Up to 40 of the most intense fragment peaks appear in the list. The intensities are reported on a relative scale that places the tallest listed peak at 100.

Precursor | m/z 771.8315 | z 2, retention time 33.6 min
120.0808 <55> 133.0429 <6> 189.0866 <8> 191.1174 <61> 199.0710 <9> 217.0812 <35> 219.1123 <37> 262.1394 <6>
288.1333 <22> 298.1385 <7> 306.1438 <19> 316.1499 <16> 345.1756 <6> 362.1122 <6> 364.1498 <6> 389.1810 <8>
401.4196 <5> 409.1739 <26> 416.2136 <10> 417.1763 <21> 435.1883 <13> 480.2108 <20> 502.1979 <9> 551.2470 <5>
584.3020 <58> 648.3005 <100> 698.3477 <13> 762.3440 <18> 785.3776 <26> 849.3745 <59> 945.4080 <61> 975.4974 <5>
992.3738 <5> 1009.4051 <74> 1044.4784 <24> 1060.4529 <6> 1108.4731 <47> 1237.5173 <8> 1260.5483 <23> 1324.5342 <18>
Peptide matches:
1. AFSEVC[Carbamidomethyl]SNPAAM[Oxidation]DK	near certain, 99%
PTMs: carbamidomethylation on C6 and oxidation on M12 | Backbone bonds with an ion: 11 of 13 | Protein match: Putative heat shock protein 70 (Hsp70)-interacting protein (G4VJJ1) | Residues: 296-309 | Protein's organism: Schistosoma mansoni | Observed mass: 1541.648 Da
Labelled peaks:
120.0808 <55> [imm. F] 133.0429 <6> [imm. C(cam)] 189.0866 <8> [internal SE-CO] 191.1174 <61> [a2] 199.0710 <9> [internal SE-H2O] 217.0812 <35> [internal SE] 219.1123 <37> [b2] 262.1394 <6> [y2]
288.1333 <22> [b3-H2O] 298.1385 <7> [internal SEV-H2O] 306.1438 <19> [b3] 316.1499 <16> [internal SEV] 345.1756 <6> [y3-CH4SO] 362.1122 <6> [internal C[Carbamidomethyl]SN] 364.1498 <6> [internal FSE] 389.1810 <8> [?]
401.4196 <5> [?] 409.1739 <26> [y3] 416.2136 <10> [y4-CH4SO] 417.1763 <21> [b4-H2O] 435.1883 <13> [b4] 480.2108 <20> [y4] 502.1979 <9> [internal PAAM[Oxidation]D] 551.2470 <5> [y5]
584.3020 <58> [y6-CH4SO] 648.3005 <100> [y6] 698.3477 <13> [y7-CH4SO] 762.3440 <18> [y7] 785.3776 <26> [y8-CH4SO] 849.3745 <59> [y8] 945.4080 <61> [y9-CH4SO] 975.4974 <5> [?]
992.3738 <5> [y9-NH3] 1009.4051 <74> [y9] 1044.4784 <24> [y10-CH4SO] 1060.4529 <6> [?] 1108.4731 <47> [y10] 1237.5173 <8> [y11] 1260.5483 <23> [y12-CH4SO] 1324.5342 <18> [?]

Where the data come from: Organism: Schistosoma mansoni. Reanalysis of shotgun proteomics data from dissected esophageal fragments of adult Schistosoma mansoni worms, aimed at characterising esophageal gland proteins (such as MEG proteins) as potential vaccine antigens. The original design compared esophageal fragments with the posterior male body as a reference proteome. Conditions of this sample: material: esophageal fragment of adult worm; time: adult, 45 days after mouse infection. Digestion: trypsin. Instrument = Q Exactive HF.